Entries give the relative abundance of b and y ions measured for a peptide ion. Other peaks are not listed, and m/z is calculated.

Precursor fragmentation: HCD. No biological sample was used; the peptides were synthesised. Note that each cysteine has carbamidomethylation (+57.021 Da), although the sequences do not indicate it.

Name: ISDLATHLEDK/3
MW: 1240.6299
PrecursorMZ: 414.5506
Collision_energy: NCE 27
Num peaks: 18
147.11 12 y1
201.12 37 b2
262.14 28 y2
316.15 25 b3
321.17 4 y5++
371.69 9 y6++
391.18 8 y3
407.21 18 y7++
463.75 38 y8++
504.27 17 y4
521.26 31 y9++
564.78 100 y10++
641.33 22 y5
738.38 4 b7
742.37 43 y6
813.41 51 y7
926.49 12 y8
1041.52 2 y9

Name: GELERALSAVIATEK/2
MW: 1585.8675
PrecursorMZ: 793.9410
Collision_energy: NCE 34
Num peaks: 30
147.11 40 y1
187.07 4 b2
276.16 20 y2
300.16 3 b3
377.20 39 y3
428.73 4 b8++
429.20 2 b4
448.24 32 y4
464.25 17 b9++
513.78 17 b10++
561.32 15 y5
570.32 5 b11++
579.85 4 y11++
585.30 6 b5
656.34 4 b6
660.39 3 y6
700.91 7 y13++
731.43 3 y7
765.43 4 y14++
769.42 8 b7
818.46 4 y8
856.45 7 b8
927.49 48 b9
931.55 2 y9
1002.58 3 y10
1026.56 100 b10
1139.64 34 b11
1210.68 25 b12
1311.73 10 b13
1440.77 12 b14

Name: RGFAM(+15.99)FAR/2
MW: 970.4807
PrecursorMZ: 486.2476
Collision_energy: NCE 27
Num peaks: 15
175.12 100 y1
246.16 5 y2
290.14 14 b5++
361.20 4 b3
363.67 13 b6++
393.22 7 y3
399.19 7 b7++
432.24 14 b4
540.26 4 y4
579.27 30 b5
611.30 4 y5
726.34 24 b6
758.37 5 y6
797.38 49 b7
815.39 35 y7

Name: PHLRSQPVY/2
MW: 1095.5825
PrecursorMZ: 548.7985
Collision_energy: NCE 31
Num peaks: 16
182.08 12 y1
235.12 29 b2
281.15 2 y2
348.20 2 b3
360.20 74 b6++
378.20 14 y3
408.73 100 b7++
458.26 42 b8++
500.27 19 y8++
504.30 2 b4
591.34 2 b5
719.39 40 b6
749.39 4 y6
862.48 18 y7
915.52 5 b8
999.54 5 y8

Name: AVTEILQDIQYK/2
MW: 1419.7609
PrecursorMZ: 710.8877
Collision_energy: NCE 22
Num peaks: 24
147.11 14 y1
171.11 23 b2
272.16 16 b3
310.18 29 y2
401.20 39 b4
438.23 27 y3
510.79 4 y8++
514.29 51 b5
551.32 12 y4
575.31 3 y9++
625.83 55 y10++
627.37 29 b6
666.35 39 y5
675.37 2 y11++
755.43 10 b7
794.40 70 y6
870.46 11 b8
907.49 100 y7
983.54 13 b9
1020.57 36 y8
1111.60 8 b10
1149.61 19 y9
1250.66 28 y10
1274.66 6 b11

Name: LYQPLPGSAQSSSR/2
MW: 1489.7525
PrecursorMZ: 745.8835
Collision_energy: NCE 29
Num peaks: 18
175.12 2 y1
277.15 19 b2
405.21 18 b3
436.22 3 y4
438.71 34 y9++
495.25 3 y10++
502.27 4 b4
543.78 5 y11++
564.27 2 y5
607.81 4 y12++
615.35 3 b5
635.31 3 y6
722.34 3 y7
779.36 5 y8
876.42 73 y9
989.50 5 y10
1086.55 100 y11
1214.61 3 y12